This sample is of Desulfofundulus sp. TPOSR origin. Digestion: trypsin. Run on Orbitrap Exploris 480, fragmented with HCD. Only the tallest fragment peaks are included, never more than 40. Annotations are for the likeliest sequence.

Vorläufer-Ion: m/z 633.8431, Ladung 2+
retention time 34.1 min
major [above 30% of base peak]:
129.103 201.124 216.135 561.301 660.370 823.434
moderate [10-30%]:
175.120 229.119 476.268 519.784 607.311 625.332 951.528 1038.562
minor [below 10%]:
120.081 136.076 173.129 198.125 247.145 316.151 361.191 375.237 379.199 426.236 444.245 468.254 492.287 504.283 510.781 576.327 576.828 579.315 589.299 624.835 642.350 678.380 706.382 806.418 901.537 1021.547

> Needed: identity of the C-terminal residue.
R, that is, arginine.

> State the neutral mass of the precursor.
1265.672 Da, i.e. (m/z − 1.00728) × 2.

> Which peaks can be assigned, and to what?
m/z 136.076: imm. Y
m/z 175.120: y1
m/z 198.125: int SK-H2O
m/z 201.124: a2
m/z 216.135: int SK
m/z 229.119: b2
m/z 316.151: b3
m/z 361.191: int SKY-H2O
m/z 375.237: y3
m/z 379.199: int SKY
m/z 426.236: b4-H2O
m/z 444.245: b4
m/z 476.268: y8(2+)
m/z 492.287: int LSKY
m/z 504.283: y4
m/z 510.781: y9-H2O(2+)
m/z 519.784: y9(2+)
m/z 561.301: y5
m/z 576.327: y10(2+)
m/z 576.828: y10(2+)+i
m/z 579.315: a5
m/z 589.299: b5-H2O
m/z 607.311: b5
m/z 624.835: precursor-H2O(2+)
m/z 625.332: precursor-NH3(2+)
m/z 660.370: y6
m/z 678.380: a6
m/z 706.382: b6
m/z 823.434: y7
m/z 951.528: y8
m/z 1038.562: y9

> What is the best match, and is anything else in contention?
DLSKYVGETVR (confidence 0.99)